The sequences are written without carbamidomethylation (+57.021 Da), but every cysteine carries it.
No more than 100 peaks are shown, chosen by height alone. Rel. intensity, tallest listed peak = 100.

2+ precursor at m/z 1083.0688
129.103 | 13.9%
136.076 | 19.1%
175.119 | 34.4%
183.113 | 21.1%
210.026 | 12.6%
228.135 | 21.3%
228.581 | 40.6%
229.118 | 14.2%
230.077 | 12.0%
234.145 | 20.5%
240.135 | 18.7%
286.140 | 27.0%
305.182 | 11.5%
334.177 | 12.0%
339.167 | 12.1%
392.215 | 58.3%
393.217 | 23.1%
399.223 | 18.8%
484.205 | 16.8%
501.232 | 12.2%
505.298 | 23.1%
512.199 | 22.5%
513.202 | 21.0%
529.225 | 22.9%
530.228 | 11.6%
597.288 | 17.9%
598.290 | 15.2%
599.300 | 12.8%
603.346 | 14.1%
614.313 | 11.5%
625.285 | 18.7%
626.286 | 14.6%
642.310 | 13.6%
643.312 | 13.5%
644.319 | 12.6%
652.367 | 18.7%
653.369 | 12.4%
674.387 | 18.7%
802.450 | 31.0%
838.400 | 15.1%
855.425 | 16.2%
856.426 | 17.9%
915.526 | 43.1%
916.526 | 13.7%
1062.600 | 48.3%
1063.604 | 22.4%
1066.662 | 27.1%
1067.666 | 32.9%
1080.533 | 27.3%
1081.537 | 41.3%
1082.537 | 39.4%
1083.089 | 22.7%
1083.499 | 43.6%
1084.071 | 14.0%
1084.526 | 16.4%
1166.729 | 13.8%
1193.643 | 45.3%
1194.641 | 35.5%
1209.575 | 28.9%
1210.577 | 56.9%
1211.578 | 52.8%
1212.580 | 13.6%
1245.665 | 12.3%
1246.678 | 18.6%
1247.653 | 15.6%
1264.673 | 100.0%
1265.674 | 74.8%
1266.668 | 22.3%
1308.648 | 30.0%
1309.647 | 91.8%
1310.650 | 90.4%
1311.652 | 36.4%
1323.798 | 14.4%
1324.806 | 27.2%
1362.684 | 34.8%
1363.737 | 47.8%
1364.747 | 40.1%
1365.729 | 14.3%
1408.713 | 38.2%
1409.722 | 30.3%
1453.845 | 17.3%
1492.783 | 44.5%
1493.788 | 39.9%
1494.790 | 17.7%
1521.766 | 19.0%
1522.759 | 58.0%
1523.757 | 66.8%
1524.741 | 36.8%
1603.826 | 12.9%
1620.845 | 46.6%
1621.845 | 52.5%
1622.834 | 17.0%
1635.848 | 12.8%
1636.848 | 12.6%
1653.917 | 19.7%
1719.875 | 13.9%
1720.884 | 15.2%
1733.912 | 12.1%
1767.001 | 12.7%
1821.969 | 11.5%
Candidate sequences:
1. ASVSSLQEVAMFLQASVLER - 99%
Mods: none | Chemical formula: C94H157N25O31S | Calculated monoisotopic mass: 2164.1198 Da | Backbone bonds with an ion: 12 of 19 | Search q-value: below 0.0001 | From protein: Centrosome-associated protein CEP250 (CEP250, Q9BV73) | Organism: Homo sapiens | Order not fixed by the main ion series: A1-S5, S16-E19
Peak identities: 175.119 is y_1+ +R; 603.346 is y_5+; 674.387 is y_6+ +A; 802.450 is y_7+ +Q; 915.526 is y_8+ +L; 1062.600 is y_9+ +F; 1193.643 is y_10+ +M; 1264.673 is y_11+ +A; 1363.737 is y_12+ +V; 1492.783 is y_13+ +E; 1620.845 is y_14+ +Q; 1733.912 is y_15+ +L; 1246.678 is y_11-H2O+; 1247.653 is y_11-NH3+; 1603.826 is y_14-NH3+; 240.135 is b_3-H2O+; 916.526 is y_8+ iso1; 1063.604 is y_9+ iso1; 1194.641 is y_10+ iso1; 1265.674 is y_11+ iso1; 1266.668 is y_11+ iso2; 1364.747 is y_12+ iso1; 1493.788 is y_13+ iso1; 1494.790 is y_13+ iso2; 1621.845 is y_14+ iso1
Likely co-fragmented peptide: LGEDNINVVEGNEQFISASK [z=2] - 234.145 is y_2+; 305.182 is y_3+; 392.215 is y_4+; 505.298 is y_5+; 529.225 is b_5+; 642.310 is b_6+; 652.367 is y_6+; 855.425 is b_8+; 1080.533 is y_10+; 1209.575 is y_11+; 1308.648 is y_12+; 1521.766 is y_14+

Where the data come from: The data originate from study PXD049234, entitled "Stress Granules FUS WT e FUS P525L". Biological source: Homo sapiens. Recorded for this sample: material: stress granule immunoprecipitate; genotype: FUS wild type; treatment: anti-GFP pull-down (GFP-G3BP1); stress: sodium arsenite 0.5 mM. Protease: trypsin. The measurements used Orbitrap Exploris 480 as the mass spectrometer and HCD for fragmentation.